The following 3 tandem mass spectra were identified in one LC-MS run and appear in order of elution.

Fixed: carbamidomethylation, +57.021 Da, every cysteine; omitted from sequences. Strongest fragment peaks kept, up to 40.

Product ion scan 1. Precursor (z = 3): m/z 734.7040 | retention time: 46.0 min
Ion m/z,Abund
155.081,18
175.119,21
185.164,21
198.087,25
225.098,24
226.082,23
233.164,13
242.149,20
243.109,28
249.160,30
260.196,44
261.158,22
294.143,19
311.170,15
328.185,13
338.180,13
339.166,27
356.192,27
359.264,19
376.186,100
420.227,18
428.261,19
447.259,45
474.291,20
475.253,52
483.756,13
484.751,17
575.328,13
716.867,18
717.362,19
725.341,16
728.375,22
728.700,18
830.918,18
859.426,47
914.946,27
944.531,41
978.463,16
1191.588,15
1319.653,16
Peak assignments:
  260.20 y2 +IK
  420.23 y3 +C
  339.17 y5^2 +QE
  978.46 y8 +PGF
  1191.59 y10 +GR
  1319.65 y11 +Q
  716.87 y12^2 +L
  830.92 y14^2 +PM
  859.43 y15^2 +G
  243.11 b2 +QN
  356.19 b3 +L
  914.95 y16-NH3^2
  225.10 b2-H2O
  226.08 b2-NH3
  338.18 b3-H2O
  728.38 precursor-H2O^3
  728.70 precursor-NH3^3
  155.08 GP internal
  242.15 LQ internal
  717.36 y12^2 M+1
Peptide call: QNLQGPMLQGRPGFQECIK picked at isotope +1 (confidence 0.90)
Bonds covered: 11 of 18
Species: Homo sapiens
Residues whose order the peaks leave open: Q1-N2, P6-M7, G10-R11, P12-F14, Q15-E16, I18-K19

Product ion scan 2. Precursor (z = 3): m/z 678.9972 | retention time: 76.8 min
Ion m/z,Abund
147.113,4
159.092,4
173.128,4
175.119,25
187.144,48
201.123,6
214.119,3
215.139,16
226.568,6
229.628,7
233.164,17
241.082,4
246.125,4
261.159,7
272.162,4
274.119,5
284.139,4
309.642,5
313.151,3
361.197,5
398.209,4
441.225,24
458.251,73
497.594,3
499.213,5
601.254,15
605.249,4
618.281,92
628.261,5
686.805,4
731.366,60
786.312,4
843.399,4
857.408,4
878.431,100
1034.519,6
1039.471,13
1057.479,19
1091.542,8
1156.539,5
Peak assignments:
  175.12 y1 +R
  361.20 y2 +W
  458.25 y3 +P
  229.63 y3^2
  618.28 y4 +C
  309.64 y4^2
  731.37 y5 +L
  878.43 y6 +F
  1034.52 y8 +GV
  1091.54 y9 +G
  215.14 b2 +TL
  272.16 b3 +G
  1057.48 b11
  1156.54 b12 +V
  441.23 y3-NH3
  601.25 y4-NH3
  1039.47 b11-H2O
  187.14 a2
  214.12 GGV internal
  233.16 FL-CO internal
  246.13 LC-CO internal
  261.16 FL internal
  274.12 LC internal
  284.14 PW internal
  313.15 PSQ internal
  159.09 W immonium
Peptide call: TLGPSQEETGGVFLCPWR picked at isotope +1 (confidence 0.90)
Bonds covered: 11 of 17
Species: Homo sapiens
Residues whose order the peaks leave open: T1-L2, P4-T9

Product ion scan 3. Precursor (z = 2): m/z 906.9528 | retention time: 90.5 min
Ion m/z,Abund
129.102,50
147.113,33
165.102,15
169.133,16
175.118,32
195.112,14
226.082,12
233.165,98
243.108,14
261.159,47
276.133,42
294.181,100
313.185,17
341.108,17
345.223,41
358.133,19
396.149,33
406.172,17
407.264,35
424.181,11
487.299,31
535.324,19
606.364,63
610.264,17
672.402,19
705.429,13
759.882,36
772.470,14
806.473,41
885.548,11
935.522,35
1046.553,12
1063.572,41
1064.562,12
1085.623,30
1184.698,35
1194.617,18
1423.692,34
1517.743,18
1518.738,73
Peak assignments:
  147.11 y1 +K
  294.18 y2 +F
  407.26 y3 +L
  535.32 y4 +Q
  606.36 y5 +A
  705.43 y6 +V
  806.47 y7 +T
  935.52 y8 +E
  1063.57 y9 +Q
  1194.62 y10 +M
  1423.69 y12 +ND
  261.16 b2 +IF
  1518.74 b13
  129.10 y1-H2O
  1046.55 y9-NH3
  233.17 a2
  243.11 QN internal
  276.13 FQ internal
  313.19 AQL internal
  358.13 QND internal
Peptide call: IFQNDMQETVAQLFK picked at isotope +1 (confidence 0.90)
Bonds covered: 12 of 14
Species: Homo sapiens
Residues whose order the peaks leave open: I1-F2, N4-D5

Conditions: The sample analysed here came from Homo sapiens. Recorded for this sample: clinical group: rheumatoid arthritis; material: CD19+ B cells; treatment: tocilizumab; time: 4 months; method: LC-MS/MS Q Exactive. The proteins were cleaved with trypsin. For these spectra the fragmentation method was HCD.